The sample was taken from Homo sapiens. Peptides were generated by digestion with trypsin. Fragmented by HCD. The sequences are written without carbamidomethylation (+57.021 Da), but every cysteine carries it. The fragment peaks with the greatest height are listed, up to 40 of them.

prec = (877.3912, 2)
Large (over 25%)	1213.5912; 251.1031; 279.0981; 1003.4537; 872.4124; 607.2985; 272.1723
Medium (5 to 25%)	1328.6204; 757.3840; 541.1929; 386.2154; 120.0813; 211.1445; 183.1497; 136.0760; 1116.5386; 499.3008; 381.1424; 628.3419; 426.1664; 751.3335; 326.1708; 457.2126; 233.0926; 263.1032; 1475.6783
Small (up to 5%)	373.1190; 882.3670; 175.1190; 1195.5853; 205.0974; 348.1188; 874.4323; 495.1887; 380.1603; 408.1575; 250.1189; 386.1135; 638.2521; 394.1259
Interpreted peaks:
m/z 175.1190: y1
m/z 272.1723: y2
m/z 386.2154: y3
m/z 499.3008: y4
m/z 628.3419: y5
m/z 757.3840: y6
m/z 872.4124: y7
m/z 1003.4537: y8
m/z 1116.5386: y9
m/z 1213.5912: y10
m/z 607.2985: y10++
m/z 1328.6204: y11
m/z 1475.6783: y12
m/z 279.0981: b2
m/z 426.1664: b3
m/z 541.1929: b4
m/z 638.2521: b5
m/z 751.3335: b6
m/z 882.3670: b7
m/z 1195.5853: y10-H2O
m/z 408.1575: b3-H2O
m/z 251.1031: a2
m/z 183.1497: int PL-CO
m/z 211.1445: int PL
m/z 263.1032: int FD
m/z 326.1708: int DPL
m/z 457.2126: int DPLM
m/z 120.0813: Imm-F
m/z 136.0760: Imm-Y
Peptide matches:
  N(deam)YFDPLMDEEINPR: 0.99
PTMs: deamidation on N1; Theoretical neutral mass: 1752.7665 Da; Error: +0.8 ppm; Intensity explained: 93%; Cleavages seen: 12 of 13; Organism: Homo sapiens; Measured neutral mass: 1752.768 Da